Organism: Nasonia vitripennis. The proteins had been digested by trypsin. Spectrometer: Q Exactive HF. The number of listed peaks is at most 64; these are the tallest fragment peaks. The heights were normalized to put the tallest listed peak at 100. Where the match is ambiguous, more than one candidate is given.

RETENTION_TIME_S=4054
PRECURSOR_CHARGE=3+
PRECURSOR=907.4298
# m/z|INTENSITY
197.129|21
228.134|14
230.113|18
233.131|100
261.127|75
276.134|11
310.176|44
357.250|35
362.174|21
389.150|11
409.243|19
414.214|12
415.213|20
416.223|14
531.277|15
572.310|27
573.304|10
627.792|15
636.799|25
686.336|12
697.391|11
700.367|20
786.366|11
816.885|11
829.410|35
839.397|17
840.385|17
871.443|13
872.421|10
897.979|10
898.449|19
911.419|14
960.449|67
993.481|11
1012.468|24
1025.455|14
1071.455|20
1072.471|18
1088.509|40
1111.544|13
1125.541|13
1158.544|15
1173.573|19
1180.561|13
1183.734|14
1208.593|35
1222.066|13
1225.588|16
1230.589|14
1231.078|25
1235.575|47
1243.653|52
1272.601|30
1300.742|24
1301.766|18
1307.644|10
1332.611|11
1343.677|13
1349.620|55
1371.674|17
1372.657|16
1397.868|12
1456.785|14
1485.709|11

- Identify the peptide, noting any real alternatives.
  M[+15.9949]LTASTHLGTENVNFQMEQYVYK
Probability: 0.99

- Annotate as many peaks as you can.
  197.13,b2-CH4SO
233.13,a2
261.13,b2
276.13,internal FQ
310.18,y2
362.17,b3
389.15,internal QME
409.24,y3
415.21,y6^2
572.31,y4
627.79,b12-H2O^2
636.80,b12^2
686.34,b13^2
700.37,y5
816.89,b15^2
829.41,y6
871.44,b8
960.45,y7
1088.51,y8
1158.54,b11
1208.59,b12-CH4SO
1222.07,y21-NH3^2
1230.59,y21^2
1235.58,y9
1272.60,b12
1332.61,y10-NH3
1349.62,y10
1371.67,b13
1485.71,b14